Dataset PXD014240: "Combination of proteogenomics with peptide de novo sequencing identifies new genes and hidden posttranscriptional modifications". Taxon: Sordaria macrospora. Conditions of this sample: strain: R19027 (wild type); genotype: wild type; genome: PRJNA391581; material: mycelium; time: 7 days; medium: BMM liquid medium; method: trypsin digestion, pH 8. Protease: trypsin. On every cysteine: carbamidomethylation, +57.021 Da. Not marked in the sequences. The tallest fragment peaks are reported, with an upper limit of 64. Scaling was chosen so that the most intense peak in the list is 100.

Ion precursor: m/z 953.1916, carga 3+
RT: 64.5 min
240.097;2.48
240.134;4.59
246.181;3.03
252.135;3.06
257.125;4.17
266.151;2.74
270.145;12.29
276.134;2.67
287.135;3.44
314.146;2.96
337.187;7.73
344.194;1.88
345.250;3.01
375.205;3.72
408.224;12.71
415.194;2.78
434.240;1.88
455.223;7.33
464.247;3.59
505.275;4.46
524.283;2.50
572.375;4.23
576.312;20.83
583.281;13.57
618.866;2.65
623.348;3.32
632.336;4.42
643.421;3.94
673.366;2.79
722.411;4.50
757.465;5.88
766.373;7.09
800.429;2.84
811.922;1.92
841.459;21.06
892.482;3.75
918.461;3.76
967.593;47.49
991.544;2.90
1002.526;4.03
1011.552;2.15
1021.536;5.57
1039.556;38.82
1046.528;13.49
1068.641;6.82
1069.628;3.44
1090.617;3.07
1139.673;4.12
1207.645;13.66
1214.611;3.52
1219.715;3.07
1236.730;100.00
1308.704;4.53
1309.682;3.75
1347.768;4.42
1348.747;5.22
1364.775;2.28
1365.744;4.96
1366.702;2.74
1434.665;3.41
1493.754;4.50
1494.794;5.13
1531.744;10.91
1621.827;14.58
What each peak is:
- b3, 240.13
- y2, 246.18
- internal APT-H2O, 252.14
- internal QQ, 257.13
- internal PAP, 266.15
- internal APT, 270.15
- internal TGQ, 287.14
- internal GQQ, 314.15
- b4, 337.19
- y3, 345.25
- b5, 408.22
- internal TGQQ, 415.19
- internal PAPAP, 434.24
- internal PATGQ, 455.22
- internal PPAPT, 464.25
- b6, 505.28
- internal PLNAGA, 524.28
- y6, 572.38
- b7, 576.31
- internal PATGQQ, 583.28
- y13++, 618.87
- y7, 643.42
- b8, 673.37
- y8, 757.47
- b10, 841.46
- y10, 967.59
- b12-H2O, 1021.54
- b12, 1039.56
- y11, 1068.64
- y12, 1139.67
- b14, 1207.65
- y13-NH3, 1219.72
- y13, 1236.73
- b15, 1308.70
- y14-NH3, 1347.77
- y14, 1364.78
- b17, 1493.75
- b18, 1621.83
Assignment: APAPAPAPPAPTPATGQQPATPLNAGAVVVK
Estimated confidence: very strong
Other contenders: none
Mods: none; Calculated mass: 2856.5498 Da; Mass error: +1.1 ppm; From protein: Nucleoprotein TPR/MLP1 domain-containing protein (SMACR_00642, A0A8S8ZY40); Organism: Sordaria macrospora; Observed mass: 2856.553 Da; Order taken from the database: A1-A3, P9-A10, P11-T12, P13-A14, G16-Q17, P22-L23, G26-V28, V30-K31